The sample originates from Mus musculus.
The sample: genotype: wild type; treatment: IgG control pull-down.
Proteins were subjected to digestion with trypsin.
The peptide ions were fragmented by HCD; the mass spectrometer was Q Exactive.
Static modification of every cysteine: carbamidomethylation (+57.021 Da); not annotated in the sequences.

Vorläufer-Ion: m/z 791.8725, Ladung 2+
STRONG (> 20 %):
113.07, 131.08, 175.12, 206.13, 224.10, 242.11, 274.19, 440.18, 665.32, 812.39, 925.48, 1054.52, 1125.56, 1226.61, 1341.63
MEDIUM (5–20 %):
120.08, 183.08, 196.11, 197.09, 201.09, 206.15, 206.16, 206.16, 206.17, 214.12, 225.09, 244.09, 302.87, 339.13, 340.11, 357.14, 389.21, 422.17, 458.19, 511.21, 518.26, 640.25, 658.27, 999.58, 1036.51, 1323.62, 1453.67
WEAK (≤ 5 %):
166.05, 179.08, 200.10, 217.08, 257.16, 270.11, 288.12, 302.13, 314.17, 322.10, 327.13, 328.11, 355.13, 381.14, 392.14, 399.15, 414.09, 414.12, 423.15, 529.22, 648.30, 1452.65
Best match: [+42.0106]-AQDTAELFFEDVR
Confidence: possible
Alternative assignments: none found
Ions assigned: 175.12 = y1 | 274.19 = y2 | 389.21 = y3 | 518.26 = y4 | 665.32 = y5 | 812.39 = y6 | 925.48 = y7 | 1054.52 = y8 | 1125.56 = y9 | 1226.61 = y10 | 1341.63 = y11 | 242.11 = b2 | 357.14 = b3 | 458.19 = b4 | 529.22 = b5 | 658.27 = b6 | 257.16 = y2-NH3 | 648.30 = y5-NH3 | 1036.51 = y8-H2O | 1323.62 = y11-H2O | 1452.65 = y12-NH3 | 224.10 = b2-H2O | 225.09 = b2-NH3 | 339.13 = b3-H2O | 340.11 = b3-NH3 | 440.18 = b4-H2O | 511.21 = b5-H2O | 640.25 = b6-H2O | 214.12 = a2 | 183.08 = internal AE-H2O | 201.09 = internal AE | 217.08 = internal DT | 244.09 = internal QD | 270.11 = internal DTA-H2O | 288.12 = internal DTA | 302.13 = internal TAE | 314.17 = internal AEL | 392.14 = internal FED | 120.08 = immonium F